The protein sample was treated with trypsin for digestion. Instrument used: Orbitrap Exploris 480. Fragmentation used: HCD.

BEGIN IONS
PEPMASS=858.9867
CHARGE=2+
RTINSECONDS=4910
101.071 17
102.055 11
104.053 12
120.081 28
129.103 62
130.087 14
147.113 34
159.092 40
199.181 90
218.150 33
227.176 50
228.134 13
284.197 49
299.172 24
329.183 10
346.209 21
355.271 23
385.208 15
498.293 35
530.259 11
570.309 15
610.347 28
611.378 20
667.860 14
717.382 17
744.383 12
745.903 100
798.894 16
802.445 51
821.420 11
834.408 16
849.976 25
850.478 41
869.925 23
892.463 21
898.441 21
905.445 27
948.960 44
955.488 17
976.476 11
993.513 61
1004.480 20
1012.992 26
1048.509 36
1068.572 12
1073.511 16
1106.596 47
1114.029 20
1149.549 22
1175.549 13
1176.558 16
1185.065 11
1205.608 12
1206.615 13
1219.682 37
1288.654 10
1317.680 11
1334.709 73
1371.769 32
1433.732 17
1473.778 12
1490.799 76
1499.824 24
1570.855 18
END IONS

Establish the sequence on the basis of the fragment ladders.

Precursor neutral mass is 1715.959 Da (m/z 858.9867, charge state 2+).

Here is the y series, read from the C-terminus and starting from water plus a proton (19.018):
y1 147.113: +128.095 = K
y2 218.150: +71.037 = A
y3 346.209: +128.059 = Q
y? 892.463: +546.254 = an unassigned stretch
y? 993.513: +101.050 = T
y? 1106.596: +113.083 = L/I
y? 1219.682: +113.086 = L/I
y? 1334.709: +115.027 = D
y? 1490.799: +156.090 = a gap, perhaps R, or G + V
Step from the final y ion to the whole peptide (MH+): 226.17 = a gap consistent with L/I + L/I

b ions in order from the N-terminus, measured from a proton (1.007):
b2 227.176: +226.169 = a gap consistent with L/I + L/I
b3 284.197: +57.021 = G
b5 498.293: +214.096 = a gap, perhaps D + V
b6 611.378: +113.085 = L/I
b? 1371.769: +760.391 = an unassigned stretch
b? 1499.824: +128.055 = Q
b? 1570.855: +71.031 = A
From the end of the b ladder to the whole peptide (MH+, less water): 128.10 = K

Joining the ladders at b 284.197 and y 1334.709: 99.07 = V

Partial sequence: [gap 226.169]GVDLLT[gap 546.254]QAK. Mass does not tell L from I, so L stands for either.

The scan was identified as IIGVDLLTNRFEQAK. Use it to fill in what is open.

The gap of 226.169 is II, calculated 226.168.
The gap of 546.254 is NRFE, calculated 546.255.
Whole peptide: calculated 1715.957 Da, measured 1715.959.

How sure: 0.99
Fragment assignments:
  147.11 y1
  218.15 y2
  346.21 y3
  892.46 y7
  993.51 y8
  1106.60 y9
  1219.68 y10
  610.35 y10++
  1334.71 y11
  667.86 y11++
  1490.80 y13
  745.90 y13++
  802.45 y14++
  227.18 b2
  284.20 b3
  498.29 b5
  611.38 b6
  1371.77 b12
  1499.82 b13
  1570.86 b14
  129.10 y1-H2O
  130.09 y1-NH3
  329.18 y3-NH3
  1317.68 y11-NH3
  1473.78 y13-NH3
  199.18 a2
  849.98 prec-H2O++
  850.48 prec-NH3++
  385.21 IGVD internal
  101.07 immonium Q
  102.06 immonium E
  120.08 immonium F